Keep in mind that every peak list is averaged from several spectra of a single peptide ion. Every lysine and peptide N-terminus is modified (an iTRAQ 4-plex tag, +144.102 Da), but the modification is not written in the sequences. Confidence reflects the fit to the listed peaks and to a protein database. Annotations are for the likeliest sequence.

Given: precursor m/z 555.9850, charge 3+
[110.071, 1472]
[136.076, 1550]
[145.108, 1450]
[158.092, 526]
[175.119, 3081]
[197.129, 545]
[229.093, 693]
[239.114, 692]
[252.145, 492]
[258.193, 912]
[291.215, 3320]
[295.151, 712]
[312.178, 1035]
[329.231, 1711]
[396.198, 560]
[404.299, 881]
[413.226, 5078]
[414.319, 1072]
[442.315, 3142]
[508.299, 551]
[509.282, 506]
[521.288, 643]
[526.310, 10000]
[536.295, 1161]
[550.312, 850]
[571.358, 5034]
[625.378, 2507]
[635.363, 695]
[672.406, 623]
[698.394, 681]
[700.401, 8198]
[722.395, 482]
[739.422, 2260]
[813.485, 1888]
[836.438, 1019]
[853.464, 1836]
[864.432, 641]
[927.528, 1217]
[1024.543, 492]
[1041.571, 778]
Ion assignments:
175.119,y1 +R
312.178,y2 +H
413.226,y3 +T
526.310,y4 +I
625.378,y5 +V
739.422,y6 +N
853.464,y7 +N
258.193,b1 +I
329.231,b2 +A
442.315,b3 +L
571.358,b4 +E
700.401,b5 +E
813.485,b6 +L
927.528,b7 +N
1041.571,b8 +N
158.092,y1-NH3
295.151,y2-NH3
396.198,y3-NH3
508.299,y4-H2O
509.282,y4-NH3
722.395,y6-NH3
836.438,y7-NH3
1024.543,b8-NH3
414.319,a3
672.406,a5
550.312,p-NH3 3+
229.093,internal-NN
239.114,internal-TH
110.071,imm(H)
145.108,tag ion
Best match: IALEELNNVITHR
Conf.: 0.99
Lower-ranked matches: none found
Molecular formula: C70[13C]3H124N21[15N]O22 | Matched intensity: 85% | Order not fixed by the main ion series: none

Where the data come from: The analysed material came from Plasmodium falciparum. Peptides were fragmented with HCD.